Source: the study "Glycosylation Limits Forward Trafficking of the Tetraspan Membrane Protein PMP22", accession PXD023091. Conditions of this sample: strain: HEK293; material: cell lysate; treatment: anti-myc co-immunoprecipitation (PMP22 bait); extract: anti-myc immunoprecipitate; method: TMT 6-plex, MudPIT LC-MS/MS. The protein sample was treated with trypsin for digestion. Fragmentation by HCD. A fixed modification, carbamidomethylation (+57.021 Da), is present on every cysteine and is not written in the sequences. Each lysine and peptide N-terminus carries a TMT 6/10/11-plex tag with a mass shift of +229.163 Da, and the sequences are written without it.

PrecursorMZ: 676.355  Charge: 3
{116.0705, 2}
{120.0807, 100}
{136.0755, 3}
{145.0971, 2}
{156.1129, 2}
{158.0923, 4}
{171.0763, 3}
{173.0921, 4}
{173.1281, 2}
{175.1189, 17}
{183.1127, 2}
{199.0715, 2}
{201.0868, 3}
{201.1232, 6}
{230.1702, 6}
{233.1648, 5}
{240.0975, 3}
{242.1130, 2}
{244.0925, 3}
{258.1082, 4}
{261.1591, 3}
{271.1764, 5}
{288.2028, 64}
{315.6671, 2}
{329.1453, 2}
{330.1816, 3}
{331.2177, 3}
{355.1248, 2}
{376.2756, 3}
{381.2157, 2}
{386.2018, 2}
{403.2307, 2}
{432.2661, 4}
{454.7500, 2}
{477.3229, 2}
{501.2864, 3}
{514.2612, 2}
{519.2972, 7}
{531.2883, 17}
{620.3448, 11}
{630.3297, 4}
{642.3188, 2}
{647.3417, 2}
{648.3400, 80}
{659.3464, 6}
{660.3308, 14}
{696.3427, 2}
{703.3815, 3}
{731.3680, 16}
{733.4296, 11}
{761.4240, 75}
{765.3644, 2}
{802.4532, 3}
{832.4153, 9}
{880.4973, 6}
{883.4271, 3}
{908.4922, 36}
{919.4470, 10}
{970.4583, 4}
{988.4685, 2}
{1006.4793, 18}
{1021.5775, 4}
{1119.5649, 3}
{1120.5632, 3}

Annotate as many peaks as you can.
mz,ion
120.08,F immonium
145.10,int. TA-CO
158.09,y1-NH3
173.09,int. TA
173.13,int. LS-CO
175.12,y1
183.11,int. LS-H2O
201.09,int. AE
201.12,int. LS
230.17,whole tag
233.16,int. IF-CO
240.10,int. AEG-H2O
244.09,int. GAD
258.11,int. AEG
261.16,int. IF
271.18,y2-NH3
288.20,y2
329.15,int. AEGA
331.22,b1
386.20,y3-NH3
403.23,y3
432.27,b2
501.29,b3-H2O
514.26,y5-NH3
519.30,b3
531.29,y5
620.34,a4
630.33,b4-H2O
642.32,y6-H2O
648.34,b4
660.33,y6
731.37,y7
733.43,a5
761.42,b5
832.42,y8
880.50,a6
908.49,b6
919.45,y9
988.47,y10-H2O
1006.48,y10
1021.58,b7
1119.56,y11
1120.56,y11 iso1

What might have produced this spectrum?
TTSEIFLSSTAEGADLR (confident)

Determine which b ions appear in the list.
b1, b2, b3, b4, b5, b6 and b7.

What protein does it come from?
Ankyrin repeat and KH domain-containing protein 1 (ANKHD1, Q8IWZ3), residues 120 to 136.